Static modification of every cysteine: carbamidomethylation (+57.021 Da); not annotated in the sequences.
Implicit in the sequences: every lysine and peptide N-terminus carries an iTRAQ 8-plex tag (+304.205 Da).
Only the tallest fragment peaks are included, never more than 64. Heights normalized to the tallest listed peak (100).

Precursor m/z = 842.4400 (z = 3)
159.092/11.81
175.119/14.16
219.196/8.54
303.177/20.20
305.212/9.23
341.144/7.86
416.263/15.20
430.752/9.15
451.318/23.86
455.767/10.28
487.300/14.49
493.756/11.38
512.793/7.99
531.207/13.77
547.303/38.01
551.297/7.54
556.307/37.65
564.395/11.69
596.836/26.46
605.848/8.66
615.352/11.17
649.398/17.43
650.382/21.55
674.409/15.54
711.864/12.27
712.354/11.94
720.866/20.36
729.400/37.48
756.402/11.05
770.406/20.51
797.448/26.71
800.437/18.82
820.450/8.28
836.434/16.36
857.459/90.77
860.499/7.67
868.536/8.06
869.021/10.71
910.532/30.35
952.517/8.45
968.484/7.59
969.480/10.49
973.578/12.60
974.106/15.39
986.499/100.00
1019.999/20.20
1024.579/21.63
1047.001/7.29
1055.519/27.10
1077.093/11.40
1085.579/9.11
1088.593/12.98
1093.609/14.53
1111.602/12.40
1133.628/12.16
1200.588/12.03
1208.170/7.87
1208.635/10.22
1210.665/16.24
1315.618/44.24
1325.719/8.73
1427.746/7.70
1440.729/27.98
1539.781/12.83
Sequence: VM[Oxidation]VFLNSVDDVEGANQALQR
Match probability: 99%
Chemical formula: C101[13C]7H177N30[15N]O36S | Calculated mass: 2524.2898 Da | Precursor mass error: +3.3 ppm | Protein match: P-loop containing nucleoside triphosphate hydrolase protein (PHATRDRAFT_45898, B7FZ31) | Taxon: Phaeodactylum tricornutum | Observed mass: 2524.298 Da | Stretches of unproven order: V1-V3
Peaks accounted for:
175.119,y_1
303.177,y_2
416.263,y_3
487.300,y_4
615.352,y_5
729.400,y_6
800.437,y_7
857.459,y_8
986.499,y_9
493.756,y_9²⁺
1085.579,y_10
1200.588,y_11
1315.618,y_12
650.382,b_3
797.448,b_4
910.532,b_5
1024.579,b_6
1111.602,b_7
1210.665,b_8
1325.719,b_9
1440.729,b_10
1539.781,b_11
968.484,y_9-H2O
969.480,y_9-NH3
1093.609,b_7-H2O
836.434,prec-H2O³⁺
305.212,cleaved tag

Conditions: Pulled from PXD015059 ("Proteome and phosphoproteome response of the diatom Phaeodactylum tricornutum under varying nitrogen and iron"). Sample from Phaeodactylum tricornutum. Conditions of this sample: material: cells. Peptides were produced with trypsin as the protease. Spectrometer: LTQ Orbitrap Velos.